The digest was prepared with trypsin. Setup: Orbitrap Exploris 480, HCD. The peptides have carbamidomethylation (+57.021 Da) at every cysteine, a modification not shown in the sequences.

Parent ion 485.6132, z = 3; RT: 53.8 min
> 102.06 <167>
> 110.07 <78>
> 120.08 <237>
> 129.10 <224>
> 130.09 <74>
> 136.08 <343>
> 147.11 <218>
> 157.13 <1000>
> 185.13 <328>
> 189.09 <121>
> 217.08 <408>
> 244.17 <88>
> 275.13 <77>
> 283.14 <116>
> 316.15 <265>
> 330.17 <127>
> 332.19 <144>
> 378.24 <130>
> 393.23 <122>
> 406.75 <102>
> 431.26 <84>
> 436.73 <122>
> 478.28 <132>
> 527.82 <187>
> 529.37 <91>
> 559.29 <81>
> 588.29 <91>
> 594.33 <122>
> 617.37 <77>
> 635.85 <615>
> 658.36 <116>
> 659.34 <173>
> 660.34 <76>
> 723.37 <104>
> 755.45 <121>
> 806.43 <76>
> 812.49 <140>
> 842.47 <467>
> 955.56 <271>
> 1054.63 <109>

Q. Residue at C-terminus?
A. Lysine, symbol K.

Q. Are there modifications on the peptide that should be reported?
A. None.

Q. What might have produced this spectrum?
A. ALSEVISETLHKK
Certainty: 0.99

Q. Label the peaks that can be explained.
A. 102.06 = imm E; 110.07 = imm H; 129.10 = y1-H2O; 130.09 = y1-NH3; 147.11 = y1; 157.13 = a2; 185.13 = b2; 189.09 = internal-SE-CO; 217.08 = internal-SE; 244.17 = a3; 316.15 = internal-SEV; 330.17 = internal-LSE; 478.28 = y8 2+; 527.82 = y9 2+; 635.85 = y11 2+; 842.47 = y7; 955.56 = y8; 1054.63 = y9
Looks chimeric with: HHLAEAAEYVGQK, 3+, precursor 484.91. Ions: 275.13 = b2; 332.19 = y3; 431.26 = y4; 588.29 = b5; 594.33 = y5; 723.37 = y6